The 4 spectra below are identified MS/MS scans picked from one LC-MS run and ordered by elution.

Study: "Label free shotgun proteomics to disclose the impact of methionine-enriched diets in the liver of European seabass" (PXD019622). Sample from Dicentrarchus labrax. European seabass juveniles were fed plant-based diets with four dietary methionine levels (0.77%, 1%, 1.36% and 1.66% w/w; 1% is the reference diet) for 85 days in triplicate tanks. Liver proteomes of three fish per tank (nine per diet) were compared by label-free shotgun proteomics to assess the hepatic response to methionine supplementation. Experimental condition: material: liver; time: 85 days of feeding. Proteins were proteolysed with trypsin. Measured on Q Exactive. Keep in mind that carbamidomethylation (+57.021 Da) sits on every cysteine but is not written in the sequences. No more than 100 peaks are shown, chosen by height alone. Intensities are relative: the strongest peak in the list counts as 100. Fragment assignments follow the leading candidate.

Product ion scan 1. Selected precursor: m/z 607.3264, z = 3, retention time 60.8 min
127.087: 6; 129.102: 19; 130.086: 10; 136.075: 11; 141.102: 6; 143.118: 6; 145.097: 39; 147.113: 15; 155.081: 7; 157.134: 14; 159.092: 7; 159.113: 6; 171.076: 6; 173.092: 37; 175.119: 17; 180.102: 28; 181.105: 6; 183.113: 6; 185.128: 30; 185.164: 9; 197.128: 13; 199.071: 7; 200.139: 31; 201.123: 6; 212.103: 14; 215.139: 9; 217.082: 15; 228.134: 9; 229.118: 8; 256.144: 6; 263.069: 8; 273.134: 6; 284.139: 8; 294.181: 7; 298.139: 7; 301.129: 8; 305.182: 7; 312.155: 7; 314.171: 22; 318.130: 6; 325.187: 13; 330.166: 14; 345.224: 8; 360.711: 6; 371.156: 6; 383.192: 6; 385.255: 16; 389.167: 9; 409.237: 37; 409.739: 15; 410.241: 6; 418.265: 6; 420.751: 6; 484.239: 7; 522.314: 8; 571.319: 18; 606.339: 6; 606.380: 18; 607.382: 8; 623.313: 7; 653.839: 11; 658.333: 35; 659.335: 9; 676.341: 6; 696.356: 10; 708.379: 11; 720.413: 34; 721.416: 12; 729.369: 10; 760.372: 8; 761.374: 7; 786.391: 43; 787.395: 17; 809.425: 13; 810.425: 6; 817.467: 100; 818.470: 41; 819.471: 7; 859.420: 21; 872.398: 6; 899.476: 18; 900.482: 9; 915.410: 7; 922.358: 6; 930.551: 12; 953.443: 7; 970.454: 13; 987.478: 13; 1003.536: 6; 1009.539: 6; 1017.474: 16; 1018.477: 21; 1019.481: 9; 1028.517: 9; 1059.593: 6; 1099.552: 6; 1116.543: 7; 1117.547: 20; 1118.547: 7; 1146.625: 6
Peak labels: 145.097 (a2); 155.081 (b2-H2O); 173.092 (b2); 175.119 (y1); 312.155 (TDL-H2O internal); 318.130 (TSE internal); 330.166 (TDL internal); 360.711 (y6²⁺); 371.156 (b4-H2O); 385.255 (y3); 389.167 (b4); 409.237 (y7²⁺); 409.739 (y7²⁺+i); 410.241 (y7²⁺+2i); 484.239 (b5-H2O); 522.314 (y4); 720.413 (y6); 721.416 (y6+i); 817.467 (y7); 818.470 (y7+i); 819.471 (y7+2i); 872.398 (b9-H2O); 930.551 (y8); 1059.593 (y9); 1146.625 (y10)
Peptide call: TATDLATSELPPTHPIR, good
Chemical formula: C79H130N22O27
Calculated monoisotopic mass: 1818.9476 Da
Matched intensity: 35%
Observed mass: 1818.957 Da
Stretches of unproven order: T1-A2, T3-D4, L5-T7, P12-T13, P15-I16
Probable co-eluting peptide: IM(+15.99)DPNIVGAEHYDVAR (3+), giving 345.224 (y3); 623.313 (y5); 760.372 (y6); 1017.474 (y9); 1116.543 (y10)

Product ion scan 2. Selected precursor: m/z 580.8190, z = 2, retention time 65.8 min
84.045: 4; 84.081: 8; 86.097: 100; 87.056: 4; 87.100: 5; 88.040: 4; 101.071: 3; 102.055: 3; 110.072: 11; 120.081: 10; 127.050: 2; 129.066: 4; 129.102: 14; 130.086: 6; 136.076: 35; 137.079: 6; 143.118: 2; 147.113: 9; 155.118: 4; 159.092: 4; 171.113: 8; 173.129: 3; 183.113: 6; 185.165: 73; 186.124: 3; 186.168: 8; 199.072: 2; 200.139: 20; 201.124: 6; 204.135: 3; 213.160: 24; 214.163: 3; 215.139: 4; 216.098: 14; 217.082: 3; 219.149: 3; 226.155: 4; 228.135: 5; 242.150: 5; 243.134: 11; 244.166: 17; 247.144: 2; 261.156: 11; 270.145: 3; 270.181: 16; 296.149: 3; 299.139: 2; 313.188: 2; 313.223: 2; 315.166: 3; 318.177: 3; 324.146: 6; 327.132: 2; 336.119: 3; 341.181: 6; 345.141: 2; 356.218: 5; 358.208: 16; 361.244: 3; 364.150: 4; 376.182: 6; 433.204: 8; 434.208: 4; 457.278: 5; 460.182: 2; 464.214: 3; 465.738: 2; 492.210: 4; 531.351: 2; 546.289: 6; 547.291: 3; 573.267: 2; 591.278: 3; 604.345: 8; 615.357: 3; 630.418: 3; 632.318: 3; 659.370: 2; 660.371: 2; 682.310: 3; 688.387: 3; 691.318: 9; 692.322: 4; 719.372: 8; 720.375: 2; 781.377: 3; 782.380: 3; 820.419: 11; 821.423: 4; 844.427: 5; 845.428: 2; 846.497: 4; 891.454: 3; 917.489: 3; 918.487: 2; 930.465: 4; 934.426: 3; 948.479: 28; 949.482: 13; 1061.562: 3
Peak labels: 84.081 (K-NH3 immonium); 86.097 (L/I immonium); 87.056 (N immonium); 87.100 (L/I immonium+i); 88.040 (D immonium); 101.071 (GA-CO internal); 120.081 (F immonium); 129.066 (GA internal); 129.102 (y1-H2O); 130.086 (y1-NH3); 143.118 (LG-CO internal); 147.113 (y1); 171.113 (LG internal); 185.165 (a2); 186.168 (a2+i); 199.072 (TD-H2O internal); 213.160 (b2); 214.163 (b2+i); 217.082 (TD internal); 219.149 (FV-CO internal); 226.155 (y2-H2O); 242.150 (LGA internal); 244.166 (y2); 247.144 (FV internal); 270.181 (b3); 341.181 (y3-NH3); 345.141 (GATD internal); 358.208 (y3); 364.150 (TDF internal); 457.278 (y4); 465.738 (y9-H2O²⁺); 604.345 (y5); 719.372 (y6); 720.375 (y6+i); 820.419 (y7); 821.423 (y7+i); 891.454 (y8); 930.465 (y9-H2O); 948.479 (y9); 949.482 (y9+i); 1061.562 (y10)
Peptide call: VLGATDFVNPK, firm
Chemical formula: C53H85N13O16
Calculated monoisotopic mass: 1159.6237 Da
Matched intensity: 61%
Observed mass: 1159.623 Da
Stretches of unproven order: none

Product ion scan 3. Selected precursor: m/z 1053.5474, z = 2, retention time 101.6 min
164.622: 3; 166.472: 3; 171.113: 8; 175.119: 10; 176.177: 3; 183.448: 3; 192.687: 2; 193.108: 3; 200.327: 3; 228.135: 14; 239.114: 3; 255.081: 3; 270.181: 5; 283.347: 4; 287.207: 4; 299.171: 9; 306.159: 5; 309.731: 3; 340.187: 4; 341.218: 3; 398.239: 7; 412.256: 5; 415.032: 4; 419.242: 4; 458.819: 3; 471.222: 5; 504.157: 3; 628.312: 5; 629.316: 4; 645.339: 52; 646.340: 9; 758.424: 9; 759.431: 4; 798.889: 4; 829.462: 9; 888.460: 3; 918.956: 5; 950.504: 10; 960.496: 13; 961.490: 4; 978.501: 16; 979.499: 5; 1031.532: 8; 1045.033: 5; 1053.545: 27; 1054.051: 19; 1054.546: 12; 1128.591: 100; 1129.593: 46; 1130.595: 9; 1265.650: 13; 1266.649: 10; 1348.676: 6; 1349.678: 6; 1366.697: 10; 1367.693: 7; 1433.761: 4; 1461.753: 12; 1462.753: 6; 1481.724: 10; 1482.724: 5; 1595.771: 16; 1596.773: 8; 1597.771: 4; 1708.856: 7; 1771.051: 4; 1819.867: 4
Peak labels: 171.113 (b2); 175.119 (y1); 228.135 (VQ internal); 239.114 (TH internal); 270.181 (b3); 299.171 (AVQ internal); 306.159 (y2); 340.187 (IPE internal); 341.218 (VQL internal); 398.239 (b4); 412.256 (AVQL internal); 419.242 (y3); 471.222 (QLND internal); 628.312 (y5-NH3); 629.316 (y5-NH3+i); 645.339 (y5); 646.340 (y5+i); 758.424 (y6); 759.431 (y6+i); 829.462 (y7); 918.956 (y16²⁺); 950.504 (a9); 960.496 (y8); 978.501 (b9); 979.499 (b9+i); 1031.532 (y9); 1045.033 (p-NH3²⁺); 1053.545 (p²⁺); 1054.051 (p²⁺+i); 1054.546 (p²⁺+2i); 1128.591 (y10); 1129.593 (y10+i); 1130.595 (y10+2i); 1265.650 (y11); 1266.649 (y11+i); 1348.676 (b13); 1349.678 (b13+i); 1366.697 (y12); 1367.693 (y12+i); 1433.761 (a14); 1461.753 (b14); 1462.753 (b14+i); 1481.724 (y13); 1482.724 (y13+i); 1595.771 (y14); 1596.773 (y14+i); 1597.771 (y14+2i); 1708.856 (y15)
Peptide call: VAVQLNDTHPAMAIPELMR, firm
Chemical formula: C91H152N26O27S2
Calculated monoisotopic mass: 2105.0762 Da
Matched intensity: 90%
Observed mass: 2105.080 Da
Stretches of unproven order: V1-A2, P15-E16

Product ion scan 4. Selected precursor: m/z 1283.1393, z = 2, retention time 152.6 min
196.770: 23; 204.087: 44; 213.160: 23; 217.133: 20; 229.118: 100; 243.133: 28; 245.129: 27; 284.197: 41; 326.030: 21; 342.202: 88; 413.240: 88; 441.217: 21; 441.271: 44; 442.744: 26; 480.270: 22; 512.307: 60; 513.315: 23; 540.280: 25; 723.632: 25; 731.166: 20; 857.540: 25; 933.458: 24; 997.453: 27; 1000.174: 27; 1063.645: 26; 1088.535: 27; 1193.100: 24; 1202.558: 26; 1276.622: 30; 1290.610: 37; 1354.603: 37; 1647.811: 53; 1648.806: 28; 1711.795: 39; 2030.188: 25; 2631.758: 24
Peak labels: 229.118 (b2); 284.197 (IVA internal); 342.202 (b3); 413.240 (EIVA internal); 441.217 (y3); 441.271 (b4); 512.307 (b5); 513.315 (b5+i); 540.280 (y4-CH4SO); 933.458 (y7-CH4SO); 997.453 (y7); 1290.610 (y10-CH4SO); 1354.603 (y10); 1647.811 (y13-CH4SO); 1648.806 (y13-CH4SO+i)
Peptide call: VEIVAINDPFIDLEYMVYM(+15.99)FK, good
Chemical formula: C121H181N23O34S2
Calculated monoisotopic mass: 2564.2583 Da
Matched intensity: 56%
Observed mass: 2564.264 Da
Stretches of unproven order: V1-E2, I6-I11, D12-E14, Y15-Y18, M19-K21